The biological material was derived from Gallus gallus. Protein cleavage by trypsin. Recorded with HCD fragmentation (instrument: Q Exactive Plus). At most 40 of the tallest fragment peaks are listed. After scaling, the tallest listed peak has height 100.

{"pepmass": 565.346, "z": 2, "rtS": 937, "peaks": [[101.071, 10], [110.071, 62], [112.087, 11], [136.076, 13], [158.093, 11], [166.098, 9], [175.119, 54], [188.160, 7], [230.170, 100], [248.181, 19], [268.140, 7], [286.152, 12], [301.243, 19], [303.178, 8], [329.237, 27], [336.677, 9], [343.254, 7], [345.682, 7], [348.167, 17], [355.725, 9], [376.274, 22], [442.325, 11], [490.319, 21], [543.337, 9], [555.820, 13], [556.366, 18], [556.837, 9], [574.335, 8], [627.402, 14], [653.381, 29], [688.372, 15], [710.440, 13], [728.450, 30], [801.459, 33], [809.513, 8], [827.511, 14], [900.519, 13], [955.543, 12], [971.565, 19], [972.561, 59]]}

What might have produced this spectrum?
{"[TMT6plex]-VLNATVQR": "confident"}

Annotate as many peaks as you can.
175.12 -> y1 | 303.18 -> y2 | 574.34 -> y5 | 688.37 -> y6 | 801.46 -> y7 | 329.24 -> b1 | 442.33 -> b2 | 556.37 -> b3 | 627.40 -> b4 | 728.45 -> b5 | 827.51 -> b6 | 158.09 -> y1-NH3 | 286.15 -> y2-NH3 | 710.44 -> b5-H2O | 809.51 -> b6-H2O | 301.24 -> a1 | 556.84 -> prec-NH3 2+ | 101.07 -> Imm-Q | 112.09 -> Imm-R-NH3 | 230.17 -> cleaved tag

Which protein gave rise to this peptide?
HECT domain E3 ubiquitin protein ligase 4 (HECTD4, A0A8V0ZZS1), residues 3890 to 3897.

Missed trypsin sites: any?
Missed cleavages: none.

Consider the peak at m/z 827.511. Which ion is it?
m/z 827.511 is assigned as b6, that is, the first 6 residues (VLNATV), charge 1+.

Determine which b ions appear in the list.
b1, b2, b3, b4, b5 and b6.